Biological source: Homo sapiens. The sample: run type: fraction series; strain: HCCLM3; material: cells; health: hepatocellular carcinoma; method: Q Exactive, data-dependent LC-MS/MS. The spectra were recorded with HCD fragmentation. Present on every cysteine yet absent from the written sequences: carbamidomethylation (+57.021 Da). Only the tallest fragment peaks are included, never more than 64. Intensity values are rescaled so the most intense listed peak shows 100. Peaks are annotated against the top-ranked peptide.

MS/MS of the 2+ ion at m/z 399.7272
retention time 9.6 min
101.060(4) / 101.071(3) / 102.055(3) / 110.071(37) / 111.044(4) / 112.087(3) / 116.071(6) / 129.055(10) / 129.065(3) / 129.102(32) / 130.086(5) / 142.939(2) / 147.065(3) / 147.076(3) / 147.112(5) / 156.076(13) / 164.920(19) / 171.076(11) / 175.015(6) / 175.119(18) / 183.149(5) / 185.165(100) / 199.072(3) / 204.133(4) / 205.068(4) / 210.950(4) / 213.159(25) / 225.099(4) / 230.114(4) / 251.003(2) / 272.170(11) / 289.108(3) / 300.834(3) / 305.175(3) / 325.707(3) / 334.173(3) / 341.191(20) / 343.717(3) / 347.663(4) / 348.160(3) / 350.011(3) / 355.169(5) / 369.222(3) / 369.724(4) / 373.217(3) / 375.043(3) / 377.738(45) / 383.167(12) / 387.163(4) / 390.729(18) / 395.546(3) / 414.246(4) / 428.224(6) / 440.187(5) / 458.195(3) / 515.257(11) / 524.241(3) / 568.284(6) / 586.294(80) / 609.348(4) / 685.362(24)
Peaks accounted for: 185.165 a2, 586.294 y6, 110.071 imm H, 129.102 y1-H2O, 213.159 b2, 685.362 y7, 341.191 y3, 383.167 int(ASSH), 515.257 y5, 568.284 y6-H2O, 428.224 y4, 130.086 y1-NH3, 147.112 y1, 225.099 int(SH), 204.133 y2
Best candidate: IVASSHGK, 0.99
PTMs: none | Chemical formula: C34H59N11O11 | Observed mass: 797.440 Da